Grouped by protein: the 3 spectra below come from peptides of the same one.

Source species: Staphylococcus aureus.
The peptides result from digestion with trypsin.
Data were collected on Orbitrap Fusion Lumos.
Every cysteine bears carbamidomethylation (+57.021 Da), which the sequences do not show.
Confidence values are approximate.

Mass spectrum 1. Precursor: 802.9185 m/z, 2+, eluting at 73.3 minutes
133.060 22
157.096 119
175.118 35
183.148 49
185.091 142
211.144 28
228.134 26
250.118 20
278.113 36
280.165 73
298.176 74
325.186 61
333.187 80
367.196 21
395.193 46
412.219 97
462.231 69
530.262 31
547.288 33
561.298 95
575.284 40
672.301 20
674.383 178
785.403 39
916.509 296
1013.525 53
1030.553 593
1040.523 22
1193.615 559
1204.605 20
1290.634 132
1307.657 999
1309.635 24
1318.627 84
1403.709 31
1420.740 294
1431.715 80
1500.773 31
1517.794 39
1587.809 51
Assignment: SPINYNLELVESAR
Conf.: 99%
Peak annotations:
| m/z | ion |
|---|---|
| 157.096 | a2 |
| 175.118 | y1 |
| 183.148 | internal PI-CO |
| 185.091 | b2 |
| 211.144 | internal PI |
| 228.134 | internal IN |
| 250.118 | internal NY-CO |
| 278.113 | internal NY |
| 280.165 | b3-H2O |
| 298.176 | b3 |
| 325.186 | internal PIN |
| 333.187 | y3 |
| 395.193 | b4-NH3 |
| 412.219 | b4 |
| 462.231 | y4 |
| 547.288 | a5 |
| 561.298 | y5 |
| 575.284 | b5 |
| 672.301 | b6-NH3 |
| 674.383 | y6 |
| 916.509 | y8 |
| 1013.525 | y9-NH3 |
| 1030.553 | y9 |
| 1193.615 | y10 |
| 1290.634 | y11-NH3 |
| 1307.657 | y11 |
| 1403.709 | y12-NH3 |
| 1420.740 | y12 |
| 1500.773 | y13-NH3 |
| 1517.794 | y13 |

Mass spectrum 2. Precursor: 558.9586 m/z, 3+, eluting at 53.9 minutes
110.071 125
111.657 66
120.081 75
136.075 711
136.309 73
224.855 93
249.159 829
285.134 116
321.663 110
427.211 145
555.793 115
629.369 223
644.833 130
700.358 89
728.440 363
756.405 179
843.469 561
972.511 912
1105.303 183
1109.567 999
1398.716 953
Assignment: YIAAFHEDVGALNVR
Conf.: 99%
Peak annotations:
| m/z | ion |
|---|---|
| 110.071 | imm. H |
| 120.081 | imm. F |
| 136.075 | imm. Y |
| 249.159 | a2 |
| 285.134 | internal FH |
| 427.211 | internal AAFH |
| 629.369 | y6 |
| 728.440 | y7 |
| 756.405 | y14^2+ |
| 843.469 | y8 |
| 972.511 | y9 |
| 1109.567 | y10 |
| 1398.716 | y13 |

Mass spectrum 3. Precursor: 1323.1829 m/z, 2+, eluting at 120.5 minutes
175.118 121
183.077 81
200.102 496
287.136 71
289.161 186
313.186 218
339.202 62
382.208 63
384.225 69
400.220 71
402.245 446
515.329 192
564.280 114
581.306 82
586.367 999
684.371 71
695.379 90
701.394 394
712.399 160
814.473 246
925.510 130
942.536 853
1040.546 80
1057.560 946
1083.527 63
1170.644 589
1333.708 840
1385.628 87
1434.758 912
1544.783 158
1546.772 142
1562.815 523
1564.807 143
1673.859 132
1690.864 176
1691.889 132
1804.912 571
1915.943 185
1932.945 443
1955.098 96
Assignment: AQIATNIENQQTYIDQIDAILNR
Conf.: 99%
Peak annotations:
| m/z | ion |
|---|---|
| 175.118 | y1 |
| 183.077 | b2-NH3 |
| 200.102 | b2 |
| 287.136 | internal ATN |
| 289.161 | y2 |
| 313.186 | b3 |
| 384.225 | b4 |
| 400.220 | internal IATN |
| 402.245 | y3 |
| 515.329 | y4 |
| 581.306 | b6-H2O |
| 586.367 | y5 |
| 684.371 | y6-NH3 |
| 701.394 | y6 |
| 712.399 | b7 |
| 814.473 | y7 |
| 925.510 | y8-NH3 |
| 942.536 | y8 |
| 1057.560 | y9 |
| 1170.644 | y10 |
| 1333.708 | y11 |
| 1434.758 | y12 |
| 1562.815 | y13 |
| 1673.859 | y14-NH3 |
| 1690.864 | y14 |
| 1804.912 | y15 |
| 1915.943 | y16-H2O |

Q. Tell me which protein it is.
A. Cysteine--tRNA ligase (cysS, Q932G0).

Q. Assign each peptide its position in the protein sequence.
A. YIAAFHEDVGALNVR (92-106), SPINYNLELVESAR (299-312), AQIATNIENQQTYIDQIDAILNR (329-351).

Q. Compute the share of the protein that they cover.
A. The protein has 466 residues and they cover 52 of them (11%).